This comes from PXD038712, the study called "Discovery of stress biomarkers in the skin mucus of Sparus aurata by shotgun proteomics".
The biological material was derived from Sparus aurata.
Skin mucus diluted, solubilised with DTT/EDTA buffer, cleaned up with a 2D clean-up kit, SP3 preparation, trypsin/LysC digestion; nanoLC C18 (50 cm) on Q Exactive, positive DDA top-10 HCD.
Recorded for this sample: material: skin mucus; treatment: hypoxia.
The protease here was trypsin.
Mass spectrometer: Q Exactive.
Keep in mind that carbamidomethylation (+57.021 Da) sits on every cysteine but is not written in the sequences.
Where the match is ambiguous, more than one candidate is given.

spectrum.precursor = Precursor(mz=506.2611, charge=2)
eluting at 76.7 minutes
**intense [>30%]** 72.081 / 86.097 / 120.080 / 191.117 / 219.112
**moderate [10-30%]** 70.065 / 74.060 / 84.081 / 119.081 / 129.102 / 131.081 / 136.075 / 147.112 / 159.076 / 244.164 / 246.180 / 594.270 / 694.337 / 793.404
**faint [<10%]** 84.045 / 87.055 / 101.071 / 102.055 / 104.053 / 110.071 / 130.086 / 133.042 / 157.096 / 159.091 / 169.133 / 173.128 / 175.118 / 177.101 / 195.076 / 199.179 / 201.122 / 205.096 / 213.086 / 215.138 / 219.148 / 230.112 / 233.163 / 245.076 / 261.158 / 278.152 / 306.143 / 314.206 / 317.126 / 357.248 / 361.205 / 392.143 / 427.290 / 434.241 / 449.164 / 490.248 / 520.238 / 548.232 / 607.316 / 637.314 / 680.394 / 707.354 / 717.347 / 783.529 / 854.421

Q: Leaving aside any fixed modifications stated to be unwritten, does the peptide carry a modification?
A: No, none to report.

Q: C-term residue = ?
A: K, that is, lysine.

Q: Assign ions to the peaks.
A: 147.112: y1 | 246.180: y2 | 361.205: y3 | 490.248: y4 | 637.314: y5 | 694.337: y6 | 793.404: y7 | 219.112: b2 | 129.102: y1-H2O | 130.086: y1-NH3 | 191.117: a2 | 157.096: int. VG | 177.101: int. GF-CO | 205.096: int. GF | 245.076: int. ED | 392.143: int. FED | 449.164: int. GFED | 72.081: immonium V | 84.045: immonium E-H2O | 84.081: immonium K-NH3 | 102.055: immonium E | 120.080: immonium F

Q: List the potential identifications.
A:
1) AFVGFEDVK (99%)

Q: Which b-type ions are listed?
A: b2.

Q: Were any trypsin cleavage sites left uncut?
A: No, none.

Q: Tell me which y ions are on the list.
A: y1, y2, y3, y4, y5, y6 and y7.

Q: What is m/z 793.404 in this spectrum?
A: That peak, m/z 793.404, is y7: the last 7 residues (VGFEDVK), charge 1+.